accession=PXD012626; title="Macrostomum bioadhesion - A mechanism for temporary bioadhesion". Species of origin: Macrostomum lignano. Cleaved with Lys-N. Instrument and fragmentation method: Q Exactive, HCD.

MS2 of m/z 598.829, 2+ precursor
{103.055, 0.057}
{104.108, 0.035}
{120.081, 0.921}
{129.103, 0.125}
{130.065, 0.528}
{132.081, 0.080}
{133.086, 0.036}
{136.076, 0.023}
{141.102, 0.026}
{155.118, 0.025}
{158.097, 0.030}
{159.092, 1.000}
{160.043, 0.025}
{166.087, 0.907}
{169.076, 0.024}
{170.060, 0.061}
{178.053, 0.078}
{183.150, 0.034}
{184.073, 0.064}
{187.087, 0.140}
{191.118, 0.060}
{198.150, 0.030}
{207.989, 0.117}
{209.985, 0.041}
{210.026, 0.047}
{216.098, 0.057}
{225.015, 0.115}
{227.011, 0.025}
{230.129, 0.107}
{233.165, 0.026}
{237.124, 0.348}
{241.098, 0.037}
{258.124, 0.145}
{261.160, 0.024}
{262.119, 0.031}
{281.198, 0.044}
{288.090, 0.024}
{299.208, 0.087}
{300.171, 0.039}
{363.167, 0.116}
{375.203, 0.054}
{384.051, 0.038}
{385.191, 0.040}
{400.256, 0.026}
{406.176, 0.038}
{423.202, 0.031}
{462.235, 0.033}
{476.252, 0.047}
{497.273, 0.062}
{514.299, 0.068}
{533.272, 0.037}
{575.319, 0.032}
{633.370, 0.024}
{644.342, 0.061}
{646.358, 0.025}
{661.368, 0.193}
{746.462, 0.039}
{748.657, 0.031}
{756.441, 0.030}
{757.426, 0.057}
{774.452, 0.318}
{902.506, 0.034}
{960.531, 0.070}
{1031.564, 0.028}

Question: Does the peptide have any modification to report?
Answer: Modifications to report: none.

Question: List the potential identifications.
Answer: KAVTNFLWAF, 99%

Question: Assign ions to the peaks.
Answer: 120.081 (F immonium), 159.092 (W immonium), 166.087 (y1), 216.098 (int TN), 230.129 (int WA-CO), 233.165 (int FL-CO), 237.124 (y2), 258.124 (int WA), 261.160 (int FL), 262.119 (int NF), 281.198 (b3-H2O), 299.208 (b3), 300.171 (int LW), 363.167 (int TNF), 375.203 (int NFL), 400.256 (b4), 423.202 (y3), 462.235 (int VTNF), 476.252 (int TNFL), 497.273 (b5-NH3), 514.299 (b5), 633.370 (a6), 644.342 (b6-NH3), 661.368 (b6), 756.441 (b7-H2O), 757.426 (b7-NH3), 774.452 (b7), 960.531 (b8), 1031.564 (b9)

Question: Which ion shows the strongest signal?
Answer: At m/z 159.092: W immonium, corresponding to the immonium ion of tryptophan.

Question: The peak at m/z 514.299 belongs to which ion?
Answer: You are looking at b5 at m/z 514.299, which corresponds to the first 5 residues (KAVTN), charge 1+.

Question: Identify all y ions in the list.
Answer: y1, y2 and y3.

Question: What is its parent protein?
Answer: Large ribosomal subunit protein uL30 (A0A1I8IDL0), residues 296 to 305; the same sequence is also encoded elsewhere (other genes: 6).